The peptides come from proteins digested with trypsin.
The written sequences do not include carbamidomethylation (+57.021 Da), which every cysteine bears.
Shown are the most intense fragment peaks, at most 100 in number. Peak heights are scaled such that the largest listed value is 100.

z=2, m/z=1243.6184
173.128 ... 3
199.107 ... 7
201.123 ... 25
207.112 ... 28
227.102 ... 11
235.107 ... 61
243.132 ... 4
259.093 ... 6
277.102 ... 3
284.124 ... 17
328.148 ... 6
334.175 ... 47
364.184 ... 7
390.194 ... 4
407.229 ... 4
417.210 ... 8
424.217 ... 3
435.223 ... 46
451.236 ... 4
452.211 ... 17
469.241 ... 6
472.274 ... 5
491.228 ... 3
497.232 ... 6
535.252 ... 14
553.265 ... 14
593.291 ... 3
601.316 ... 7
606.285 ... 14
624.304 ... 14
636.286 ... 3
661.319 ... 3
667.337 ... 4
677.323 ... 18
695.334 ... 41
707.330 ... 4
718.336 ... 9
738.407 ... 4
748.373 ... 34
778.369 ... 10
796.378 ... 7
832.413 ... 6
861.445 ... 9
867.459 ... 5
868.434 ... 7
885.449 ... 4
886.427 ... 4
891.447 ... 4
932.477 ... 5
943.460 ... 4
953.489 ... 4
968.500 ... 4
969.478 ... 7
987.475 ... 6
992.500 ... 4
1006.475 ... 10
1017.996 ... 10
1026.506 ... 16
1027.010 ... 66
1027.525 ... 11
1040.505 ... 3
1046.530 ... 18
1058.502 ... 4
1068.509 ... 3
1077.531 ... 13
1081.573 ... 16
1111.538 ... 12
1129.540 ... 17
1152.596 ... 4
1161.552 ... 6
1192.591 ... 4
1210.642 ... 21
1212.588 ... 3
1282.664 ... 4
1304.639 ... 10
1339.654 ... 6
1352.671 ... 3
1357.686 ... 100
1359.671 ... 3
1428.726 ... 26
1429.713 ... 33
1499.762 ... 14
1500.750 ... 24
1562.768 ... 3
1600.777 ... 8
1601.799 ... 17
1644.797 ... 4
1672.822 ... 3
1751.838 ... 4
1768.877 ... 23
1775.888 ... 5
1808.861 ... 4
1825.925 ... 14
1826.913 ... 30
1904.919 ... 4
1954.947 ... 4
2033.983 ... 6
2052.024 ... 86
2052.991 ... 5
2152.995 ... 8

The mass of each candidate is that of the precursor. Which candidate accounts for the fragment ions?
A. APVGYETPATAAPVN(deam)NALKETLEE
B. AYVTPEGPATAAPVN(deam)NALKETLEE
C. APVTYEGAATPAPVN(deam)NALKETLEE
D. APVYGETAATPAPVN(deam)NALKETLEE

The answer is B. The number of matched b and y ions is 18 for A, 26 for B, 17 for C and 14 for D.

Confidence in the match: good, 95%
Matched peaks:
mz,ion
173.128,VT-CO internal
199.107,TP internal
201.123,VT internal
207.112,a2
227.102,PE internal
235.107,b2
243.132,LE internal
259.093,y2-H2O
277.102,y2
284.124,PEG internal
328.148,TPE internal
334.175,b3
364.184,YVT internal
390.194,y3
407.229,a4
417.210,b4-H2O
435.223,b4
452.211,PEGPA internal
472.274,LKET internal
491.228,y4
497.232,PVN(deam)NA internal
661.319,b6
718.336,b7
748.373,y6
861.445,y7
868.434,b9-H2O
886.427,b9
932.477,y8
969.478,b10-H2O
987.475,b10
1017.996,y20-NH3^2
1026.506,y20^2
1040.505,b11-H2O
1046.530,y9
1058.502,b11
1068.509,y21-NH3^2
1111.538,b12-H2O
1129.540,b12
1161.552,y10
1339.654,y12-H2O
1357.686,y12
1428.726,y13
1499.762,y14
1600.777,y15
1751.838,y17-NH3
1768.877,y17
1808.861,y18-NH3
1825.925,y18
1826.913,y18 isotope
1954.947,y19
2033.983,y20-H2O
2052.024,y20